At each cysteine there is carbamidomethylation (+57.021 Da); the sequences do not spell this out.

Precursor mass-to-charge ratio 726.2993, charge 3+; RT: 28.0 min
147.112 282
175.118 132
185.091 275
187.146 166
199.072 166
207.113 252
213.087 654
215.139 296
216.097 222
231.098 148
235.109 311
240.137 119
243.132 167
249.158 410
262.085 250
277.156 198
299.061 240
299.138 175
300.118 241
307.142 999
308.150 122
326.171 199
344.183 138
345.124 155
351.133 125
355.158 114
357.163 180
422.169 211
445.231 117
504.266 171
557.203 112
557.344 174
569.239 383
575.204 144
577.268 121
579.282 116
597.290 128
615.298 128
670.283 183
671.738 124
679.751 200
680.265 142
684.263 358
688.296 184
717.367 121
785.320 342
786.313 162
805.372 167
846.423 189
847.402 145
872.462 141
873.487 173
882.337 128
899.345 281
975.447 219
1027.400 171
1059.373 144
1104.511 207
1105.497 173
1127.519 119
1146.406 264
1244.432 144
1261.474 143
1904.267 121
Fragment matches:
mz,ion
147.112,y1+ +K
307.142,y2+ +C
422.169,y3+ +D
569.239,y4+ +F
684.263,y5+ +D
785.320,y6+ +T
899.345,y7+ +N
1059.373,y8+ +C
1146.406,y9+ +S
679.751,y11++ +PD
215.139,b2+ +LT
577.268,b5+ +CTT
882.337,y7-NH3+
1244.432,y10-NH3+
357.163,b3-H2O+
688.296,b6-H2O+
187.146,a2+
300.118,int PDS
326.171,int LPD
344.183,int TEL
445.231,int TTEL
Best candidate: LTCTTELPDSCNTDFDCK
How sure: firm, 99%
Mods: only the fixed ones; Theoretical neutral mass: 2175.8759 Da; Precursor mass error: +0.1 ppm; Explained intensity: 40%; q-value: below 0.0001; Protein match: WAP four-disulfide core domain protein 8 (WFDC8, Q8IUA0); Position in protein: 56-73; Organism: Homo sapiens; Stretches of unproven order: L1-T2, C3-T5, E6-L7, P8-D9

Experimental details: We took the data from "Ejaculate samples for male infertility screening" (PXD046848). The sample material stems from Homo sapiens. Ejaculate split; centrifugation separated seminal plasma and PBS-washed spermatozoa. SDS lysis, 1D-gel concentration, in-gel trypsin digestion. Nano-LC (Ultimate 3000) on a Q Exactive HF Orbitrap, label-free shotgun. Sample details: material: spermatozoa; clinical group: healthy normozoospermic fertile. Digestion of the proteins employed trypsin. Source instrument: Q Exactive HF.